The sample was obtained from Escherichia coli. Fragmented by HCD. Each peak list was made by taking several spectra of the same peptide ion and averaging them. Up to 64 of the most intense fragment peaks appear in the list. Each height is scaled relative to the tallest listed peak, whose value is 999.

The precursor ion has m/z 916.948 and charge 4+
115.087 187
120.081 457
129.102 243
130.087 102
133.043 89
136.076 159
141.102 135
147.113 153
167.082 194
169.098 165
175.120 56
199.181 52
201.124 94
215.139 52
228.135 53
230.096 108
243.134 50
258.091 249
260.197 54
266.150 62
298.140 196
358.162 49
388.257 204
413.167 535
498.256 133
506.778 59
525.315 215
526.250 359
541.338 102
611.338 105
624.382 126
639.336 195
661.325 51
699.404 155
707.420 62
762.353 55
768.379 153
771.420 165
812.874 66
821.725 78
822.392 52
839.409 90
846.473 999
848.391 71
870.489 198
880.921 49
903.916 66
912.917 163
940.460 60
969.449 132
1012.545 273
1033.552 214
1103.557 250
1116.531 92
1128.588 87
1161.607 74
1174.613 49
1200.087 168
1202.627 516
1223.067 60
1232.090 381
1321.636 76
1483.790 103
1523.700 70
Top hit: KLAEVTGFPC(cam)VPAEDLIEATSDC(cam)GAYVM(ox)VHGALK
How sure: 0.99
Not ruled out: none found
Modifications: carbamidomethylation on C10, carbamidomethylation on C23 and oxidation on M28
Formula: C160H254N40O52S3
Bonds covered: 19 of 33
Source protein: Aspartate ammonia-lyase (aspA, P0AC38)
Protein positions: 252-285
Taxon: Escherichia coli
Peak labels: 120.08 imm(F); 129.10 y1-H2O; 130.09 y1-NH3; 133.04 imm(C(cam)); 136.08 imm(Y); 141.10 int PA-CO; 147.11 y1; 169.10 int PA; 201.12 int VT; 215.14 int IE-CO; 230.10 int PC(cam)-CO; 243.13 int IE; 258.09 int PC(cam); 260.20 y2; 298.14 int PAE; 358.16 int EDL; 388.26 y4; 413.17 int PAED; 525.32 y5; 526.25 int PAEDL; 541.34 b5; 624.38 y6; 639.34 int PAEDLI; 661.33 y12++; 699.40 b7; 707.42 y7-CH4SO; 762.35 y14++; 771.42 y7; 812.87 y15++; 821.73 y23+++; 846.47 b8; 848.39 y16++; 870.49 y8; 880.92 y17-CH4SO++; 903.92 y17-H2O++; 912.92 y17++; 1033.55 y9; 1103.56 b10; 1161.61 y11; 1200.09 y23-CH4SO++; 1202.63 b11; 1223.07 y23-H2O++; 1232.09 y23++; 1321.64 y12; 1523.70 y14